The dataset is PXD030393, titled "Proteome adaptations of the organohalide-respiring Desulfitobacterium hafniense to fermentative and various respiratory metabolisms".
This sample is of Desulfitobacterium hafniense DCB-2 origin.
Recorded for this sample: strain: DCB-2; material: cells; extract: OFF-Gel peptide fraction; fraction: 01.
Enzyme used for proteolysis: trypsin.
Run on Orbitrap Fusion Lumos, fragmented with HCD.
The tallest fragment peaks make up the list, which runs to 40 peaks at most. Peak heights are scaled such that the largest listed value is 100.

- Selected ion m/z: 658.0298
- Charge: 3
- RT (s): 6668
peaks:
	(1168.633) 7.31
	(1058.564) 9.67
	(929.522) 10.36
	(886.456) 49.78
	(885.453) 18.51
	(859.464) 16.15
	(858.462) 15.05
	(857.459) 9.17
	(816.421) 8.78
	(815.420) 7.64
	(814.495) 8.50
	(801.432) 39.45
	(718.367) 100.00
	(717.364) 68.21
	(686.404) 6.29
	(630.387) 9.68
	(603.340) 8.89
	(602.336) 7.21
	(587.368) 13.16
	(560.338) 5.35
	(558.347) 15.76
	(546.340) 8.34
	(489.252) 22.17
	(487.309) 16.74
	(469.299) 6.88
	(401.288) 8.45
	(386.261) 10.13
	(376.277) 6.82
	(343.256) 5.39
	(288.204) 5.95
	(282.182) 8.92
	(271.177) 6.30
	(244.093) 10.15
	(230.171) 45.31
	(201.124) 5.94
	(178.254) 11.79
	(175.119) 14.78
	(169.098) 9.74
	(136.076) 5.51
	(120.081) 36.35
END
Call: [TMT6plex]-GVTAQDLEDQVWILR (99%)
PTMs: a TMT 6/10/11-plex tag on the N-terminus
Theoretical neutral mass: 1971.0628 Da
Mass error: +2.4 ppm
Share of listed intensity explained: 32%
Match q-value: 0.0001
Assigned peaks:
m/z 230.171: tag ion
m/z 801.432: b6
m/z 487.309: b3
m/z 558.347: b4
m/z 175.119: y1
m/z 587.368: y4
m/z 929.522: y7
m/z 386.261: b2
m/z 1058.564: y8
m/z 814.495: y6
m/z 401.288: y3
m/z 469.299: b3-H2O
m/z 271.177: y2-NH3
m/z 686.404: b5
m/z 288.204: y2